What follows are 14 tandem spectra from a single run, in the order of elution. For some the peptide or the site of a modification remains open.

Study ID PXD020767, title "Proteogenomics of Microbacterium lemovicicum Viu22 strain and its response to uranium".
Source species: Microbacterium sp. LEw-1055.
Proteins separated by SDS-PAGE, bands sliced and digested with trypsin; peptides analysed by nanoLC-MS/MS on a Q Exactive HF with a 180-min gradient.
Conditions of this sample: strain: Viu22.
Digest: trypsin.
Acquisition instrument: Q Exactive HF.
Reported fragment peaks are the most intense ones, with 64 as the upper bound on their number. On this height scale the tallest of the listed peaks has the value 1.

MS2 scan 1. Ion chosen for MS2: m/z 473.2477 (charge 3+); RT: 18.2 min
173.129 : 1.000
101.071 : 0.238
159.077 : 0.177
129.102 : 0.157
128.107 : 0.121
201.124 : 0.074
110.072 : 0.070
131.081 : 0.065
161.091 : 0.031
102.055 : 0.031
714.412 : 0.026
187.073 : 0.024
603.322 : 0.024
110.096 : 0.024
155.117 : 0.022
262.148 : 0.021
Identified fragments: 101.071 -> imm Q | 102.055 -> imm E | 159.077 -> int(DA-CO) | 161.091 -> y2 | 173.129 -> a2 | 187.073 -> int(DA) | 201.124 -> b2
Best match: TVDALREKQDTAA [60%]; else another sequence or form [40%]

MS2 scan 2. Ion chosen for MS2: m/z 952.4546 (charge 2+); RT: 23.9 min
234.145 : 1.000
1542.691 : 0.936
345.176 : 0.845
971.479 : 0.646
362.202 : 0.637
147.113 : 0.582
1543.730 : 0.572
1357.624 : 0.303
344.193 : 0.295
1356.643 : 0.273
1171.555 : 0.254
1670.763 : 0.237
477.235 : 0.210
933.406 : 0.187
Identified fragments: 147.113 -> y1 | 234.145 -> y2 | 344.193 -> y3-H2O | 345.176 -> y3-NH3 | 362.202 -> y3 | 477.235 -> y4 | 971.479 -> b8 | 1171.555 -> b10 | 1356.643 -> b12 | 1542.691 -> b14 | 1670.763 -> b15
Best match: LTDNERLEAEGQADQSK [90%]
Chemical formula: C76H126N24O33 | Residues the ladder does not order: L1-E8, A9-E10, G11-Q12

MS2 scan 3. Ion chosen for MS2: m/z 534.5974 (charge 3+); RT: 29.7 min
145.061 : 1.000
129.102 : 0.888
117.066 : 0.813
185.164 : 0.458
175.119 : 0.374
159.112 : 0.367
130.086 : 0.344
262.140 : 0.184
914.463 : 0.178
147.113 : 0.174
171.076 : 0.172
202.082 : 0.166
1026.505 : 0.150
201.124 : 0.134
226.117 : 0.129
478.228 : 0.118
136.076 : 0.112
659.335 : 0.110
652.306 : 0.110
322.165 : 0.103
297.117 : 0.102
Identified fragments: 117.066 -> a2 | 129.102 -> y1-H2O | 130.086 -> y1-NH3 | 145.061 -> b2 | 147.113 -> y1 | 202.082 -> b3 | 262.140 -> y2
Best match: SGGSTSVDITHQGIDK [90%]
Chemical formula: C65H108N20O27 | Residues the ladder does not order: S1-G2, S4-I14

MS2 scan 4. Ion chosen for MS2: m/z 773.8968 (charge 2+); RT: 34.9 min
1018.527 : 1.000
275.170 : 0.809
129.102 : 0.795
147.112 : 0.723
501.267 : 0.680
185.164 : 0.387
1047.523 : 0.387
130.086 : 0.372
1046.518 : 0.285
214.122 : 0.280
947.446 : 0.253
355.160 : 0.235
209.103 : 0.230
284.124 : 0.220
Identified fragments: 129.102 -> y1-H2O | 130.086 -> y1-NH3 | 147.112 -> y1 | 185.164 -> a2 | 275.170 -> y3 | 284.124 -> int(PEG) | 355.160 -> int(PEGA) | 501.267 -> y5 | 947.446 -> b9 | 1018.527 -> a10 | 1046.518 -> b10
Best match: LVDDYRGAGVPEGAK [90%]
Chemical formula: C67H107N19O23 | Residues the ladder does not order: L1-G9, P11-E12, G13-A14

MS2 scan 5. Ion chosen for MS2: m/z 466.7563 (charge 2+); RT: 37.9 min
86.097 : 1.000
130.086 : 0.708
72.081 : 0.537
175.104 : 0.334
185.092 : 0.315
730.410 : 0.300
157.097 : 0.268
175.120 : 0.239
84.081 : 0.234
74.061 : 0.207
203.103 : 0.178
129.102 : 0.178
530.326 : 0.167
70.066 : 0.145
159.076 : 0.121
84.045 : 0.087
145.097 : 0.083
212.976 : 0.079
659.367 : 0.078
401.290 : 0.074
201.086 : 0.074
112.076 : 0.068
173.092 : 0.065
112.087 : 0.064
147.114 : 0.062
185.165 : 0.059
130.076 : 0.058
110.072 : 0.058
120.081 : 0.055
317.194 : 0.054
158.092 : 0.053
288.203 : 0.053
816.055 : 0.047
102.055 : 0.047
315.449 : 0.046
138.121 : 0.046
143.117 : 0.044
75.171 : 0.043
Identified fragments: 74.061 -> a1 | 84.045 -> imm E-H2O | 86.097 -> imm L/I | 102.055 -> imm E | 112.087 -> imm R-NH3 | 145.097 -> int(TA-CO) | 158.092 -> y1-NH3 | 173.092 -> int(TA) | 175.120 -> y1 | 185.092 -> b2-H2O | 201.086 -> int(AE) | 203.103 -> b2 | 288.203 -> y2 | 401.290 -> y3 | 530.326 -> y4 | 659.367 -> y5 | 730.410 -> y6
Best match: TTAEEILR [99%]
Chemical formula: C39H69N11O15 | Residues the ladder does not order: none

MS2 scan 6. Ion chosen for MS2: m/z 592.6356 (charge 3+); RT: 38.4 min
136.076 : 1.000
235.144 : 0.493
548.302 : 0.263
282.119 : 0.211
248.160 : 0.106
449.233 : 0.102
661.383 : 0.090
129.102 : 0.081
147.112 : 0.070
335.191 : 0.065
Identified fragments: 129.102 -> y1-H2O | 136.076 -> imm Y | 147.112 -> y1 | 235.144 -> a2 | 248.160 -> y2 | 282.119 -> int(SGH) | 335.191 -> y3 | 449.233 -> y4 | 548.302 -> y5 | 661.383 -> y6
Best match: VYSGHLDSGAQIVNSTK [90%]
Chemical formula: C76H122N22O27 | Residues the ladder does not order: V1-Q11

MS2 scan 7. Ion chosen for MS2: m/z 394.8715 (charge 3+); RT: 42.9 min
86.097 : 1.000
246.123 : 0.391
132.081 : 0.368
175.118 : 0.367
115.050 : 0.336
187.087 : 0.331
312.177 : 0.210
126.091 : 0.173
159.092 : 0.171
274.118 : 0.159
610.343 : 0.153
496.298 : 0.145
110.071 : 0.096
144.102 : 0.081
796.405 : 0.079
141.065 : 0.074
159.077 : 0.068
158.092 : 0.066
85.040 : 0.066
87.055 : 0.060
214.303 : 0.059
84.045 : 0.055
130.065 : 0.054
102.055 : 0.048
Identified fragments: 84.045 -> imm E-H2O | 86.097 -> imm L/I | 87.055 -> imm N | 102.055 -> imm E | 110.071 -> imm H | 158.092 -> y1-NH3 | 159.092 -> imm W | 175.118 -> y1 | 246.123 -> a2 | 274.118 -> b2 | 312.177 -> y2 | 496.298 -> y4 | 610.343 -> y5 | 796.405 -> y7
Best match: SWIGENAIHR [99%]
Chemical formula: C52H79N17O15 | Residues the ladder does not order: S1-W2, G4-E5, A7-I8

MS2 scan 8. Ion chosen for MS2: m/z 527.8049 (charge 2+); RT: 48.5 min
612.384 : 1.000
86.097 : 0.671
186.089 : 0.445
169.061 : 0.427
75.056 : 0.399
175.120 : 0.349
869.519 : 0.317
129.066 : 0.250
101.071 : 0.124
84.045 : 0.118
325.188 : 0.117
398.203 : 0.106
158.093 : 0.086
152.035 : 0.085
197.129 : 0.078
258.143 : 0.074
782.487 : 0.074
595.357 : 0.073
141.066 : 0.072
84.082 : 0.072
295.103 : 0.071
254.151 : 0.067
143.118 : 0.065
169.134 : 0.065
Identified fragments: 84.045 -> imm Q-NH3 | 86.097 -> imm L/I | 101.071 -> imm Q | 158.093 -> a2 | 169.061 -> b2-NH3 | 169.134 -> int(PV-CO) | 175.120 -> y1 | 186.089 -> b2 | 197.129 -> int(PV) | 258.143 -> int(SGL) | 325.188 -> int(PVQ) | 595.357 -> y5-NH3 | 612.384 -> y5 | 782.487 -> y7 | 869.519 -> y8
Best match: GQSGLPVQLR [90%]
Chemical formula: C45H79N15O14 | Residues the ladder does not order: G1-Q2, G4-L5, P6-L9

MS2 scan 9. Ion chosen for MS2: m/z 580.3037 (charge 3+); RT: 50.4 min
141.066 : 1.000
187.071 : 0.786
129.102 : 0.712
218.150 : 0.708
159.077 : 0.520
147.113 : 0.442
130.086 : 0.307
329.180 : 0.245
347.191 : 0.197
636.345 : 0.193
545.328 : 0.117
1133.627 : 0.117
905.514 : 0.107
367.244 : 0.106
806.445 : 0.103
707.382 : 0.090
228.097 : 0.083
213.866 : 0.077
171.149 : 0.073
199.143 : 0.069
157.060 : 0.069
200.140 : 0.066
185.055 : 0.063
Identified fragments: 129.102 -> y1-H2O | 130.086 -> y1-NH3 | 147.113 -> y1 | 159.077 -> a2 | 171.149 -> int(VV-CO) | 187.071 -> b2 | 199.143 -> int(VV) | 200.140 -> y2-H2O | 218.150 -> y2 | 329.180 -> y3-H2O | 347.191 -> y3 | 367.244 -> int(PLR) | 545.328 -> y5 | 636.345 -> int(PLRPGD)
Best match: ADSDPLRPGDAVVVEAK [90%]
Chemical formula: C74H123N21O27 | Residues the ladder does not order: A1-D2, S3-V12

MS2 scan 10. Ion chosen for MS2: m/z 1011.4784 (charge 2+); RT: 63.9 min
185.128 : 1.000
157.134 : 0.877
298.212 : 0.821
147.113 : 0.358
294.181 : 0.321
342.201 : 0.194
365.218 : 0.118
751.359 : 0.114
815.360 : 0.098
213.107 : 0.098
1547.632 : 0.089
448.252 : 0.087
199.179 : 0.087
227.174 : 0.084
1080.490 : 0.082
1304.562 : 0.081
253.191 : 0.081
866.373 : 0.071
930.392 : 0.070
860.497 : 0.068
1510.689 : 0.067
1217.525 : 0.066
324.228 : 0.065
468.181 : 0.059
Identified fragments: 147.113 -> y1 | 157.134 -> a2 | 185.128 -> b2 | 199.179 -> int(IL-CO) | 227.174 -> int(IL) | 294.181 -> y2 | 298.212 -> b3 | 342.201 -> int(LLD) | 365.218 -> y3 | 448.252 -> y4-CH4SO | 751.359 -> y7-CH4SO | 815.360 -> y7 | 930.392 -> y8 | 1080.490 -> y10-CH4SO | 1510.689 -> b15
Best match: AILLDGASHDVDSSEM[Oxidation]AFK [90%]
Chemical formula: C86H136N22O32S | Residues the ladder does not order: A1-I2, L4-V11, S13-E15

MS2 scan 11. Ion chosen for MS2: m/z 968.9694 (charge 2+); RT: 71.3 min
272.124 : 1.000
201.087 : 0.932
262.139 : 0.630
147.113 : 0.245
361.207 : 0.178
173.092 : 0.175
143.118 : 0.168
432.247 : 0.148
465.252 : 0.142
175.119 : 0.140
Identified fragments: 147.113 -> y1 | 173.092 -> a2 | 201.087 -> b2 | 262.139 -> y2 | 272.124 -> b3 | 361.207 -> y3 | 432.247 -> y4
Best match: AEAVDGDKFC[Carbamidomethyl]ALDLAVDK [90%]
Chemical formula: C83H133N21O30S | Residues the ladder does not order: A1-E2, V4-L14

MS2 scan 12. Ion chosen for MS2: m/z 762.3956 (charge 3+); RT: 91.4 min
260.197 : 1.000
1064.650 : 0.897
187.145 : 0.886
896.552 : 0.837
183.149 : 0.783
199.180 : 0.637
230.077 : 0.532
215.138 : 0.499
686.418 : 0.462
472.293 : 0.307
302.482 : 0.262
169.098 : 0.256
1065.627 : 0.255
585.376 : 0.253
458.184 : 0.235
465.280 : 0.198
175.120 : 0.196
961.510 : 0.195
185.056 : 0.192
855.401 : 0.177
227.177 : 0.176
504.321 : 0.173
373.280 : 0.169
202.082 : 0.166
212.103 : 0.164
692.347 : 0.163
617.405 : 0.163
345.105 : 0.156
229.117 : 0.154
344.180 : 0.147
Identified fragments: 169.098 -> int(AP) | 175.120 -> y1 | 187.145 -> a2 | 215.138 -> b2 | 344.180 -> b3 | 472.293 -> y4 | 585.376 -> y5 | 686.418 -> y6 | 896.552 -> y8 | 1064.650 -> y10
Best match: TLETTDMTDAAAPAPITLPISR [90%]
Chemical formula: C98H165N25O35S | Residues the ladder does not order: T1-L2, T4-A12, P13-A14, P15-I16, P19-S21

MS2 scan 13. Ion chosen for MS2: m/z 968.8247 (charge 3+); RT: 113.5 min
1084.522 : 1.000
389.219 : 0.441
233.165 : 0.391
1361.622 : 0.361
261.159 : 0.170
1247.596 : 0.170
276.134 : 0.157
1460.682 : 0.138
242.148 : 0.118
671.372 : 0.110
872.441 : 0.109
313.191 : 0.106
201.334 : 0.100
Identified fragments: 233.165 -> a2 | 242.148 -> int(QL) | 261.159 -> b2 | 276.134 -> int(FQ) | 389.219 -> b3 | 872.441 -> y8 | 1084.522 -> y10 | 1247.596 -> y11 | 1361.622 -> y12 | 1460.682 -> y13
Best match: LFQLAESLGGVESLVNYPDAMTHASVR [90%]
Chemical formula: C128H202N34O41S | Residues the ladder does not order: L1-F2, L4-L14, P18-D19, A20-R27

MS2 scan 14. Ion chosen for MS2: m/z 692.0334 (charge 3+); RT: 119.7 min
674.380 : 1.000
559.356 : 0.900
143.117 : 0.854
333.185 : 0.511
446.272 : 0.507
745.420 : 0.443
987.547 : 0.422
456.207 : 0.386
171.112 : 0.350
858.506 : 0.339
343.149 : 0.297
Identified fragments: 143.117 -> a2 | 171.112 -> b2 | 333.185 -> y3 | 446.272 -> y4 | 456.207 -> int(PTGAE) | 559.356 -> y5 | 674.380 -> y6 | 745.420 -> y7 | 858.506 -> y8 | 987.547 -> y9
Best match: GLSFGAPTGAEVELADLIASR [90%]
Chemical formula: C91H148N24O31 | Residues the ladder does not order: G1-L2, S3-V12, A19-R21